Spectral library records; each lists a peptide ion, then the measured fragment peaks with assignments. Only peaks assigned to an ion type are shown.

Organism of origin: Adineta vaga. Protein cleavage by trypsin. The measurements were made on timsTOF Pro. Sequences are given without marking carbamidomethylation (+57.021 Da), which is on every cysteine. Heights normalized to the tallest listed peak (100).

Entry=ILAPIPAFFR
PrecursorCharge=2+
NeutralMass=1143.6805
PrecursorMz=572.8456
1031.603;6 (y9)
918.520;48 (y8)
847.483;86 (y7)
750.431;10 (y6)
637.345;100 (y5)
620.318;7 (y5-NH3)
540.294;11 (y4)
469.254;4 (y3)
452.227;1 (y3-NH3)
395.262;1 (b4)
319.175;6 (y5²⁺)
298.211;3 (b3)
227.175;3 (b2)
199.183;1 (a2)
//
Reliability: very high, 99%

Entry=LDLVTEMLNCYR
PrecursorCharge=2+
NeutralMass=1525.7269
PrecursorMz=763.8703
1526.743;5 (prec)
1413.668;2 (y11)
1298.612;3 (y10)
1185.534;19 (y9)
1086.469;100 (y8)
1068.456;6 (y8-H2O)
985.425;40 (y7)
915.486;2 (b8)
856.381;50 (y6)
784.396;1 (b7-H2O)
725.340;30 (y5)
671.359;10 (b6)
653.357;8 (b6-H2O)
649.816;2 (y10²⁺)
612.257;43 (y4)
595.235;4 (y4-NH3)
584.273;2 (y9-H2O²⁺)
543.737;2 (y8²⁺)
524.309;14 (b5-H2O)
498.211;2 (y3)
475.225;2 (internal-TEML)
461.207;2 (internal-VTEM)
441.274;4 (b4)
413.279;8 (a4)
342.203;30 (b3)
338.185;1 (y2)
328.188;5 (internal-DLV)
314.209;8 (a3)
229.119;3 (b2)
//
Reliability: very high, 99%